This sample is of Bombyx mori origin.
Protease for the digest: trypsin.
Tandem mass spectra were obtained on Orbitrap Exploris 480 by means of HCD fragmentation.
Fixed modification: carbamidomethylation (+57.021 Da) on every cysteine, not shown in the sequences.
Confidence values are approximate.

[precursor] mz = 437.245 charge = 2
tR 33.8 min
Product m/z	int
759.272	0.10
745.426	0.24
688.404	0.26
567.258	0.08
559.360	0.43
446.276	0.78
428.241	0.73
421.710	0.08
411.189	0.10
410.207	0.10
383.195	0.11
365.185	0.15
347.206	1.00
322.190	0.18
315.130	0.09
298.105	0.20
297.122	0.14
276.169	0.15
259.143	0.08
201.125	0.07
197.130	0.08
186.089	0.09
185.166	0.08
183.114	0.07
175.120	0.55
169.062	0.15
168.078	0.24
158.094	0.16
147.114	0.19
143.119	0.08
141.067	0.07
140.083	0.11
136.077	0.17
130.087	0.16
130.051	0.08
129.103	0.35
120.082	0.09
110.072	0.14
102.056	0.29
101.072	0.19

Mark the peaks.
175.120 (y1) | 276.169 (y2) | 347.206 (y3) | 446.276 (y4) | 559.360 (y5) | 688.404 (y6) | 745.426 (y7) | 186.089 (b2) | 315.130 (b3) | 259.143 (y2-17) | 168.078 (b2-18) | 169.062 (b2-17) | 297.122 (b3-18) | 298.105 (b3-17) | 410.207 (b4-18) | 411.189 (b4-17) | 101.072 (a1) | 158.094 (a2) | 428.241 (precursor-18^2) | 102.056 (imm E)

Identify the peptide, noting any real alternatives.
  QGELVATR (0.99)

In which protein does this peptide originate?
transketolase (692848, Q2F645), residues 311 to 318.

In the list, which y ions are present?
y1, y2, y3, y4, y5, y6 and y7.